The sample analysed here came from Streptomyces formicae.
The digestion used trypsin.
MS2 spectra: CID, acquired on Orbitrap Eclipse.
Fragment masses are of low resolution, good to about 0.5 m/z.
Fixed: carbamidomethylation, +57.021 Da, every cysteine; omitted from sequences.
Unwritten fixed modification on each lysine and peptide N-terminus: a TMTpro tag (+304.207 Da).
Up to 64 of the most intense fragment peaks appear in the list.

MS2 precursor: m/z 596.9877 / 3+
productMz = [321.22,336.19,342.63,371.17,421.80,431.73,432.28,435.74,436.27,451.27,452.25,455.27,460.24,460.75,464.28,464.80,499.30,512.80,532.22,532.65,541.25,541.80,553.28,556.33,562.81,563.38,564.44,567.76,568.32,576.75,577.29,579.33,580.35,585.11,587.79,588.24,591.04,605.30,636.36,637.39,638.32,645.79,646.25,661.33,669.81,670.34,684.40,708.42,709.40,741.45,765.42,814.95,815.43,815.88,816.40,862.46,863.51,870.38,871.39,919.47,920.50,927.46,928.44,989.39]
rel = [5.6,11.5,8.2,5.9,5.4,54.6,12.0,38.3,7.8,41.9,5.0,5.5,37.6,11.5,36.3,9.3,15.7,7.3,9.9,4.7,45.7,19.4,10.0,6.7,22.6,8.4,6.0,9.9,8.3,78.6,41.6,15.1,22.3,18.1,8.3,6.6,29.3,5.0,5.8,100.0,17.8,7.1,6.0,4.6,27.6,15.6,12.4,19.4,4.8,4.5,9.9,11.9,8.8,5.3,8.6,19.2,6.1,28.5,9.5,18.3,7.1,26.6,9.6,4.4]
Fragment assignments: 342.63 (b4^2); 371.17 (b5^2); 431.73 (y6^2); 435.74 (b6^2); 451.27 (y1); 452.25 (y1 M+1); 455.27 (b7-H2O^2); 460.24 (y7^2); 464.28 (b7^2); 499.30 (b2); 512.80 (b8^2); 532.22 (b9-H2O^2); 541.25 (b9^2); 553.28 (y9^2); 556.33 (b3); 567.76 (b10-H2O^2); 576.75 (b10^2); 580.35 (y2); 591.04 (p-H2O^3); 605.30 (b11^2); 637.39 (y3); 638.32 (y3 M+1); 645.79 (y11^2); 669.81 (b12^2); 684.40 (b4); 708.42 (y4); 709.40 (y4 M+1); 741.45 (b5); 765.42 (y5); 862.46 (y6); 863.51 (y6 M+1); 870.38 (b6); 871.39 (b6 M+1); 919.47 (y7); 920.50 (y7 M+1); 927.46 (b7); 928.44 (b7 M+1)
First choice: GHGQGEGPGAGEK (almost certain)
Modifications: only the fixed ones
Formula: C63[13C]14H123N19[15N]4O25
Monoisotopic mass: 1787.9412 Da
Explained intensity: 73%
Bonds covered: 11 of 12
Source protein: Nitrate/nitrite transporter (KY5_3115c, A0A291Q9I2)
Species: Streptomyces formicae
Stretches of unproven order: G1-H2